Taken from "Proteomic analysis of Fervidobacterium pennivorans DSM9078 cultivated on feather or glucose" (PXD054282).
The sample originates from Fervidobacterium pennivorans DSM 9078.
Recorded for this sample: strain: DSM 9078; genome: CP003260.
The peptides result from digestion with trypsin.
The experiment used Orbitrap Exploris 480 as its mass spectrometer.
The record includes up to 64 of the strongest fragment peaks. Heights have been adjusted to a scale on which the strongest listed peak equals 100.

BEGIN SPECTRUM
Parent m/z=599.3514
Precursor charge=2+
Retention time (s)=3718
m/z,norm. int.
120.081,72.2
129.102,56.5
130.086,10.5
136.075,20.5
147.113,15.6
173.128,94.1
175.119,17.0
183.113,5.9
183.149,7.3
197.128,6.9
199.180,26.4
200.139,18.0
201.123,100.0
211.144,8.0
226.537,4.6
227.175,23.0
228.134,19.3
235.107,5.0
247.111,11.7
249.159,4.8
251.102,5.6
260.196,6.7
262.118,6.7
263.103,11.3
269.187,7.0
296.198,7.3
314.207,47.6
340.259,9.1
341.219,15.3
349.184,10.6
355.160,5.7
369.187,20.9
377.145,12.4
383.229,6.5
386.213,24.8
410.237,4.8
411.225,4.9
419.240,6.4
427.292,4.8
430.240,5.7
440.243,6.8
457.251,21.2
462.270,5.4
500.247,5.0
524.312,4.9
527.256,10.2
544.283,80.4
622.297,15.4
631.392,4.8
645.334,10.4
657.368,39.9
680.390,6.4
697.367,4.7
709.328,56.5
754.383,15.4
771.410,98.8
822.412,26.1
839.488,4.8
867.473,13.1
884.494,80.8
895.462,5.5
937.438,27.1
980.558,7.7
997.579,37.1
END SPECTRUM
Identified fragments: 386.213 y3 +PRN; 457.251 y4 +A; 544.283 y5 +S; 657.368 y6 +I; 771.410 y7 +N; 884.494 y8 +L; 997.579 y9 +I; 201.123 b2 +SI; 314.207 b3 +I; 427.292 b4 +L; 369.187 y3-17; 527.256 y5-17; 754.383 y7-17; 867.473 y8-17; 980.558 y9-17; 183.113 b2-18; 296.198 b3-18; 524.312 b5-17; 173.128 a2; 199.180 internal II-28; 200.139 internal LN-28; 227.175 internal II; 228.134 internal LN; 340.259 internal IIL; 341.219 internal ILN
What it could be: {"SIILNISAPRN": "99%"}
Modified residues: none
Matched intensity: 62%
Bonds covered: 7 of 10
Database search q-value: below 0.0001
From protein: Cell division protein FtsZ (ftsZ, H9UAH5)
Protein positions: 268-278
Neutral mass: 1196.688 Da
Termini: one end was not made by the enzyme